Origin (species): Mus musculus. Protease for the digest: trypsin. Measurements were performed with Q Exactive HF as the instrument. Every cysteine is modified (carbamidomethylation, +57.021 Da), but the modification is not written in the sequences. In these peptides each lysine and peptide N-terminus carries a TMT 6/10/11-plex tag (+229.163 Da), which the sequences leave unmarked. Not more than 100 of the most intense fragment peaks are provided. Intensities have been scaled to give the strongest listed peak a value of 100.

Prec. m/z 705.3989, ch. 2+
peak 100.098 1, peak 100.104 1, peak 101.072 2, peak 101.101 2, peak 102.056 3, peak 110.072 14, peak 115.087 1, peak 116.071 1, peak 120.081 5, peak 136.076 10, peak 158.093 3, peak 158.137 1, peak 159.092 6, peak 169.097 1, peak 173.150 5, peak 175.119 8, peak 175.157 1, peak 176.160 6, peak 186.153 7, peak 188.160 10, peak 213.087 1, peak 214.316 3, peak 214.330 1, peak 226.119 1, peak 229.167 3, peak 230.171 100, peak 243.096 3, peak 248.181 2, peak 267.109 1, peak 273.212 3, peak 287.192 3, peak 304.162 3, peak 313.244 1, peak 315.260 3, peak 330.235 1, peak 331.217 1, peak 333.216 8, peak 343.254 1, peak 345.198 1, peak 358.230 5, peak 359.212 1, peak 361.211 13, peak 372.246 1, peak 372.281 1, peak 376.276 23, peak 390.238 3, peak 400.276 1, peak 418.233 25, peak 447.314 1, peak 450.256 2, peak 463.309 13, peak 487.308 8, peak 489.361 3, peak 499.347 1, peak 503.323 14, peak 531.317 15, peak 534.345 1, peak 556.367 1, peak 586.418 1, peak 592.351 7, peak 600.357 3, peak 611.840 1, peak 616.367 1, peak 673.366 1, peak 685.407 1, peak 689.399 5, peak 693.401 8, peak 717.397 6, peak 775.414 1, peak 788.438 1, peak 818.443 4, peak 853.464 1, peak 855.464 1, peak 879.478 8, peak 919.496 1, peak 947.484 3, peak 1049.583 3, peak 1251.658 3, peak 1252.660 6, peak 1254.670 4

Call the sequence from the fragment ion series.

The precursor m/z of 705.3989 at charge 2+ translates to a neutral mass of 1408.783 Da.

y series, reading in from the C-terminus, initial value water plus a proton (19.018):
y1 376.276: +357.258 = K(+229.16)
y2 463.309: +87.033 = S
y3 592.351: +129.042 = E
y4 693.401: +101.050 = T
y5 879.478: +186.077 = W
y7 1049.583: +170.105 = possibly A + V, or G + L/I
Subtract the last y ion from the whole peptide (MH+): 360.21 = M with the terminal +229.16

Beginning at a proton (1.007), read the b ions from the N-terminus:
b1 361.211: +360.204 = M with the terminal +229.16
b2 418.233: +57.022 = G
b3 531.317: +113.084 = L/I
b4 717.397: +186.080 = W
b5 818.443: +101.046 = T
b6 947.484: +129.041 = E
From the final b ion to the full peptide (MH+, water subtracted): 444.30 = possibly K(+229.16) + S

With a calculated mass of 1408.779 Da, MGIWTESK is the matched peptide. These steps cannot tell L from I.

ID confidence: 0.99
Matched peaks: 102.056 [immonium E] | 159.092 [immonium W] | 230.171 [intact tag] | 333.216 [a1] | 361.211 [b1] | 376.276 [y1] | 390.238 [a2] | 418.233 [b2] | 463.309 [y2] | 503.323 [a3] | 531.317 [b3] | 592.351 [y3] | 689.399 [a4] | 693.401 [y4] | 717.397 [b4] | 818.443 [b5] | 879.478 [y5] | 919.496 [a6] | 947.484 [b6] | 1049.583 [y7]